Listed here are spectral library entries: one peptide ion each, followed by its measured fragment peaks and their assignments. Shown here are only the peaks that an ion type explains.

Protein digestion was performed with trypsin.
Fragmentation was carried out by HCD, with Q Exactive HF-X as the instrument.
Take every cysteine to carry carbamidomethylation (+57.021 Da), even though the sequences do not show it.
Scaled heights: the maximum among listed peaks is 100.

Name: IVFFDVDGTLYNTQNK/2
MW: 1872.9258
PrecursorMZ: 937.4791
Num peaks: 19
120.083 60 imm. F
185.168 76 a2+
213.163 100 b2+
261.159 19 y2+
267.153 33 int FF-CO
295.149 16 int FF
360.233 40 b3+
410.177 55 int FFD
490.270 20 y4+
492.256 23 int TLYN
604.314 37 y5+
622.335 17 b5+
767.377 35 y6+
880.467 22 y7+
1038.536 41 y9+
1153.564 52 y10+
1252.638 20 y11+
1367.662 28 y12+
1514.732 17 y13+
ID confidence: strong, 90%

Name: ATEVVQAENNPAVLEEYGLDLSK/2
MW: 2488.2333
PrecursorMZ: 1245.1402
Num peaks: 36
155.084 13 b2-H2O+
173.095 12 b2+
228.137 14 int VQ
229.121 10 int EV
234.148 22 y2+
284.128 43 b3-H2O+
302.139 60 b3+
327.207 9 int VVQ
330.171 15 int TEV
347.234 20 y3+
373.215 22 a4+
383.198 16 b4-H2O+
401.209 100 b4+
462.262 37 y4+
482.269 17 b5-H2O+
500.279 44 b5+
575.351 10 y5+
610.329 12 b6-H2O+
628.340 23 b6+
632.370 51 y6+
681.367 13 b7-H2O+
699.377 27 b7+
795.437 35 y7+
828.420 14 b8+
924.480 32 y8+
942.469 10 b9+
1039.483 21 b10-NH3+
1053.523 38 y9+
1056.510 22 b10+
1166.609 78 y10+
1265.679 19 y11+
1433.772 89 y13+
1547.814 20 y14+
1661.865 22 y15+
1790.913 14 y16+
1861.955 16 y17+
ID confidence: very strong, 99%

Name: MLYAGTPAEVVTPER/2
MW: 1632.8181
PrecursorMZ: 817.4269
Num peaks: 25
104.055 6 imm. M
136.078 24 imm. Y
175.123 6 y1+
217.140 37 a2+
235.111 9 int YA
245.135 38 b2+
292.134 5 int YAG
393.182 6 int YAGT
401.221 16 y3+
408.201 24 b3+
499.276 9 y9++
502.269 13 y4+
569.310 5 y11-H2O++
601.342 9 y5+
619.300 9 b6-H2O+
686.362 8 y13-H2O++
700.407 9 y6+
808.425 7 prec-H2O++
900.486 5 y8+
997.545 100 y9+
1098.595 11 y10+
1137.614 6 y11-H2O+
1155.616 36 y11+
1226.655 20 y12+
1389.726 12 y13+
ID confidence: very strong, 99%